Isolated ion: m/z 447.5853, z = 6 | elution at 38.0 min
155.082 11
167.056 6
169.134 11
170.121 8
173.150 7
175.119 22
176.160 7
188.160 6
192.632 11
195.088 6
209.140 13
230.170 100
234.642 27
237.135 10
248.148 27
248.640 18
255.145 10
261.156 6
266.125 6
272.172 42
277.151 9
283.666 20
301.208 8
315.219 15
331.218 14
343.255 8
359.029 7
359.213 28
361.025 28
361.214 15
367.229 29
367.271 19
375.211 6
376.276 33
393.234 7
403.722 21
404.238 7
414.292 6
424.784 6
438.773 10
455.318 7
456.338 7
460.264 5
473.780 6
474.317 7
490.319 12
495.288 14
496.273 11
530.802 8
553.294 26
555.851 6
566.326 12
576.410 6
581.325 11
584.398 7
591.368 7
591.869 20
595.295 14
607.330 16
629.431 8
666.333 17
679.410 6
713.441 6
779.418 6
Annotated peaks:
175.119,y1
272.172,y2
629.431,y3
315.219,y3^2
473.780,y6^2
530.802,y7^2
581.325,y8^2
359.213,b1
496.273,b2
248.640,b2^2
553.294,b3
277.151,b3^2
375.211,b5^2
403.722,b6^2
460.264,b7^2
255.145,y2-NH3
331.218,a1
266.125,GAH internal
230.170,whole tag
Ranked matches:
1) (tmt)-EHGPVGLVHVGAHTNTTDK(tmt)PR, probability 99%
Calculated monoisotopic mass: 2679.4611 Da
Precursor error: +2.6 ppm
Backbone bonds with an ion: 12 of 20
Protein match: Guanidino acid hydrolase, mitochondrial (Agmat, A2AS89)
Species: Mus musculus
Observed mass: 2679.468 Da
Probably co-isolated: (tmt)-HQALQAEIAGHEPR/4 at m/z 447.25, with b2 495.288, b3 566.326, y5 595.295, y6 666.333, b4 679.410, y7 779.418

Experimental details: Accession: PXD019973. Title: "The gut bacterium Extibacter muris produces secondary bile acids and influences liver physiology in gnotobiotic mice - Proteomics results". The sample material stems from Mus musculus. Sample details: material: liver. The sample was digested using trypsin. For these measurements the instrument was Q Exactive HF.